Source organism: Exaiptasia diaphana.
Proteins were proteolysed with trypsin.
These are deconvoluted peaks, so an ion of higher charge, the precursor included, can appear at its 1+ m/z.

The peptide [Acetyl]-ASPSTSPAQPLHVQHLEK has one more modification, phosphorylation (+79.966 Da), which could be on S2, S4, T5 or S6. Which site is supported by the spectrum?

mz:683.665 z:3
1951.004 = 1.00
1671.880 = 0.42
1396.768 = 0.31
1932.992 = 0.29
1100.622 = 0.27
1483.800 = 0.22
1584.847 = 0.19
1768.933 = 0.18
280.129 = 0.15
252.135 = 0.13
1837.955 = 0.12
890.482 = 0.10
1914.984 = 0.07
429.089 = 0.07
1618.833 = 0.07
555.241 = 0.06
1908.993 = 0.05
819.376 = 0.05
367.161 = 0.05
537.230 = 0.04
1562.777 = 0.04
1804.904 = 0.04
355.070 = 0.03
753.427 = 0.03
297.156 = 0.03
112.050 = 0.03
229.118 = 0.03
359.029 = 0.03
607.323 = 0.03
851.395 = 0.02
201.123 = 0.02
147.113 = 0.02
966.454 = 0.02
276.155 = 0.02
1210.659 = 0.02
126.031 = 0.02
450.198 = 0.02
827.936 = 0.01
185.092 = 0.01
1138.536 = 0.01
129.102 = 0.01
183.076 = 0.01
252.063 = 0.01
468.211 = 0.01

The ion evidence from y15 at 1671.880 and y16 at 1768.933 matches a modified S2 and not a modification on S4. Supporting ion data: y14 at 1584.847, y15 at 1671.880 and y16 at 1768.933. Fit: S2, not T5. S2, not S6, is consistent with y13 at 1483.800, y14 at 1584.847 and y15 at 1671.880. Site assignment: S2 ([Acetyl]-AS[Phospho]PSTSPAQPLHVQHLEK).

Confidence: 0.95
Peak labels: y1 at 147.113; y2 at 276.155; y6 at 753.427; y7 at 890.482; y9 at 1100.622; y12 at 1396.768; y13 at 1483.800; y14 at 1584.847; y15 at 1671.880; y16 at 1768.933; y1-H2O at 129.102; y10-H2O at 1210.659; y15-NH3++ at 827.936; y17-H3PO4 at 1837.955; b2-H3PO4 at 183.076; b3-H3PO4 at 280.129; b4-H3PO4 at 367.161; b5-H3PO4 at 468.211; b6-H3PO4 at 555.241; b9-H3PO4 at 851.395; b15-H3PO4 at 1562.777; b17-H3PO4 at 1804.904; internal-PS at 185.092; internal-PAQ at 297.156